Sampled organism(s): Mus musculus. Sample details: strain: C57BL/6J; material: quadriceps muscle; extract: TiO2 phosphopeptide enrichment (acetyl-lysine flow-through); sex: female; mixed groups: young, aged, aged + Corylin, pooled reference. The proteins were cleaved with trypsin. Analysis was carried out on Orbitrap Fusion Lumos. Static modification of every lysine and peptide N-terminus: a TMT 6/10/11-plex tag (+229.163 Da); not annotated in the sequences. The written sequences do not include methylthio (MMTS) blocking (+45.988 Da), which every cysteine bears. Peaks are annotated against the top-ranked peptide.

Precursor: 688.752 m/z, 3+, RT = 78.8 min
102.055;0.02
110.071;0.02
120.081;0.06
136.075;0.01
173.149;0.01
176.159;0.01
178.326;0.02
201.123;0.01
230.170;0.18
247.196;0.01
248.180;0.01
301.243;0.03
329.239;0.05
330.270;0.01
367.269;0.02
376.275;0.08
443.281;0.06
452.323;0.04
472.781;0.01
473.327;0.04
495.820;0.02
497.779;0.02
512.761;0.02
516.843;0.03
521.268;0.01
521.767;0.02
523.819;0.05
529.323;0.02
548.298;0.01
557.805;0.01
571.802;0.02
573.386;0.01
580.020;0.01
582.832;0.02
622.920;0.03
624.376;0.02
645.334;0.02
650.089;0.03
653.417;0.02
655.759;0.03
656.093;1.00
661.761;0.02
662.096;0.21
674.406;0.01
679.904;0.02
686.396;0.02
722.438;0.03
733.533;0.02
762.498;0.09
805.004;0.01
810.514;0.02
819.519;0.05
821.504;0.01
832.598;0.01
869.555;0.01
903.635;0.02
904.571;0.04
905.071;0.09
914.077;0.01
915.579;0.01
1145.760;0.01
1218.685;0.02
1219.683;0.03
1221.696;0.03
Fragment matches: 656.093 = p-H3PO4+++ | 230.170 = tag ion | 762.498 = y10-H3PO4++ | 376.275 = y1 | 443.281 = b2 | 329.239 = b1 | 819.519 = y11-H3PO4++ | 452.323 = y4++ | 301.243 = a1 | 516.843 = y5++ | 722.438 = b5-H3PO4 | 622.920 = y7++ | 102.055 = imm. E | 903.635 = y4 | 733.533 = y2 | 367.269 = y2++ | 653.417 = b4 | 821.504 = b6-H3PO4 | 573.386 = y6++ | 1145.760 = y6 | 832.598 = y3
Proposed sequence: VNPLS(+79.97)VLEAVKK - very high
Molecular formula: C83[13C]12H166N18[15N]3O26P | Species: Mus musculus | Neutral mass: 2063.234 Da | Residues whose order the peaks leave open: P3-L4